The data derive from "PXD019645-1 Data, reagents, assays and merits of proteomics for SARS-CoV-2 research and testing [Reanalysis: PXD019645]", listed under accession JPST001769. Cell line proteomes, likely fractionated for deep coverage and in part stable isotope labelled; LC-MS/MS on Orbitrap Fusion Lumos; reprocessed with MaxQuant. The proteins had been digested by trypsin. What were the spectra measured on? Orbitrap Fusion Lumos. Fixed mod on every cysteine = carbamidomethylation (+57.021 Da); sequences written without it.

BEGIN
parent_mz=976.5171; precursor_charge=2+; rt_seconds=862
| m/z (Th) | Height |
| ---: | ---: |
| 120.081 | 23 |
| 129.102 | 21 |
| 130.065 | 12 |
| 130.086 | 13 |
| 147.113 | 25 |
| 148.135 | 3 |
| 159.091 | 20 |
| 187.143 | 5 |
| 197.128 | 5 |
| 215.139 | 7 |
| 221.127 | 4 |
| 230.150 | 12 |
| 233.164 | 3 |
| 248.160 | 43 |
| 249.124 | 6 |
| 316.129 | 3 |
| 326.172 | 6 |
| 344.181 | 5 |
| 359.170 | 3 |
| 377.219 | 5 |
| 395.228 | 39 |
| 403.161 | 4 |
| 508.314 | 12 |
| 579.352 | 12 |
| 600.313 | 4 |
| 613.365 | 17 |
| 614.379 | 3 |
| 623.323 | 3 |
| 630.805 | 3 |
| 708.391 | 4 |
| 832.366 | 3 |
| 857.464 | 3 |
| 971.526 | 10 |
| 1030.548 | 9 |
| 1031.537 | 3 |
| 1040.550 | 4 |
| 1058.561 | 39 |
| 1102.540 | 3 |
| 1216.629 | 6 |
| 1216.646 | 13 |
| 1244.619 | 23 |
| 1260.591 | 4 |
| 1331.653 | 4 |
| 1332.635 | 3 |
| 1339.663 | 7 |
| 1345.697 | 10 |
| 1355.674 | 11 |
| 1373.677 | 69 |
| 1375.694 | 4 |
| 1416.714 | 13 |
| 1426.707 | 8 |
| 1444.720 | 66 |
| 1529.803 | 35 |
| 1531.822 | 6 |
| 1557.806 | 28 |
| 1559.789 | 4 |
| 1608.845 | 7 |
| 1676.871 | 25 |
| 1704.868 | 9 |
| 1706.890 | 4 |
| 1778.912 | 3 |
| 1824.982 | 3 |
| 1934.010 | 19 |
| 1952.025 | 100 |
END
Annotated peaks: [(147.113, "y1 +K"), (248.160, "y2 +T"), (395.228, "y3 +F"), (508.314, "y4 +L"), (579.352, "y5 +A"), (708.391, "y6 +E"), (1339.663, "y11"), (1608.845, "y13 +LR"), (215.139, "b2 +IT"), (344.181, "b3 +E"), (613.365, "b5 +LR"), (971.526, "b8 +PFN"), (1058.561, "b9 +S"), (1373.677, "b11 +WE"), (1444.720, "b12 +A"), (1557.806, "b13 +L"), (1704.868, "b14 +F"), (129.102, "y1-H2O"), (130.086, "y1-NH3"), (230.150, "y2-H2O"), (377.219, "y3-H2O"), (197.128, "b2-H2O"), (326.172, "b3-H2O"), (1040.550, "b9-H2O"), (1355.674, "b11-H2O"), (1426.707, "b12-H2O"), (187.143, "a2"), (1416.714, "a12"), (1529.803, "a13"), (1676.871, "a14"), (1952.025, "p"), (221.127, "internal FT-CO"), (249.124, "internal FT"), (316.129, "internal WE"), (359.170, "internal PFN"), (403.161, "internal SWE"), (120.081, "imm. F"), (159.091, "imm. W")]
Best candidate: ITELRPFNSWEALFTK
Match probability: 99%
Precursor error: -0.4 ppm; Explained intensity: 82%; Backbone bonds with an ion: 11 of 15; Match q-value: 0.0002; Measured neutral mass: 1951.020 Da